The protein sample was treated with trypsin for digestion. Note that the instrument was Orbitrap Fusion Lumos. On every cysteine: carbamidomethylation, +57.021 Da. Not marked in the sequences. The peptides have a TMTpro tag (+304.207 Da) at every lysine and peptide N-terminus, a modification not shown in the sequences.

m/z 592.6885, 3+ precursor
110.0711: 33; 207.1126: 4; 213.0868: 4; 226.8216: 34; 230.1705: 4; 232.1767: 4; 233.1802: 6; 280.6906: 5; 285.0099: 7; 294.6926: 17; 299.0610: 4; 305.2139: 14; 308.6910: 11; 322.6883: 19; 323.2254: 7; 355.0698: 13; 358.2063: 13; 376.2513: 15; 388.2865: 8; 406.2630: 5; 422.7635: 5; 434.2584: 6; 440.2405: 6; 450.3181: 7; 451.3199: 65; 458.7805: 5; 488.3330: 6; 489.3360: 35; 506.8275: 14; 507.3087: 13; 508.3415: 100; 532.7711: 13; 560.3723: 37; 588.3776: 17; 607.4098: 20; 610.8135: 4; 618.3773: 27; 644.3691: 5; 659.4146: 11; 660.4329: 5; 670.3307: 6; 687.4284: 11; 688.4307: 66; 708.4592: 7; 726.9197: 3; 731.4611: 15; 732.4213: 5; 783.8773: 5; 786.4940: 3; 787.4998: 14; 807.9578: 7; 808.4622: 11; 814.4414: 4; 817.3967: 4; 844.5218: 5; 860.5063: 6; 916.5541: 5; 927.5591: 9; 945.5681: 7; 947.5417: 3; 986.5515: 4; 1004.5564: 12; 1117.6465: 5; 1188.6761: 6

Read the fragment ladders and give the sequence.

From precursor m/z 592.6885 and charge 3+, the neutral mass comes to 1775.044 Da.

y series (read from the C-terminus; start 19.018, water plus a proton):
y1 451.3199: +432.3021 = K(+304.21)
y2 588.3776: +137.0577 = H
y3 659.4146: +71.0370 = A
y? 916.5541: +257.1395 = tentatively R + T, order unknown
Subtract the last y ion from the whole peptide (MH+): 859.50 = a gap (residues unknown)

For the b series, read from the N-terminus and start from a proton (1.007):
b1 434.2584: +433.2511 = E with the terminal +304.21
b3 618.3773: +184.1189 = tentatively A + L/I, order unknown
b4 731.4611: +113.0838 = L/I
b5 860.5063: +129.0452 = tentatively E
b6 947.5417: +87.0354 = S
b7 1004.5564: +57.0147 = G
b8 1117.6465: +113.0901 = L/I
b9 1188.6761: +71.0296 = A
Remaining mass between the last b ion and MH+ - H2O: 569.36 = tentatively H + K(+304.21), order unknown

So far the sequence reads E[184.1189]L[129.0452]SGLAHK, with masses in place of the unread parts. L stands for leucine or isoleucine, which have the same mass.

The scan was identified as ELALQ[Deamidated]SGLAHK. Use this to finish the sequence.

184.1189 = LA (calculated 184.121)
129.0452 = Q[Deamidated] (calculated 129.043)
Its calculated mass is 1775.044 Da, and the precursor gives 1775.044.

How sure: near certain, 99%
Labelled peaks: 110.0711 imm(H), 294.6926 y2++, 305.2139 intact tag, 406.2630 a1, 434.2584 b1, 451.3199 y1, 458.7805 y6++, 588.3776 y2, 618.3773 b3, 659.4146 y3, 731.4611 b4, 860.5063 b5, 916.5541 y6, 947.5417 b6, 986.5515 b7-H2O, 1004.5564 b7, 1117.6465 b8, 1188.6761 b9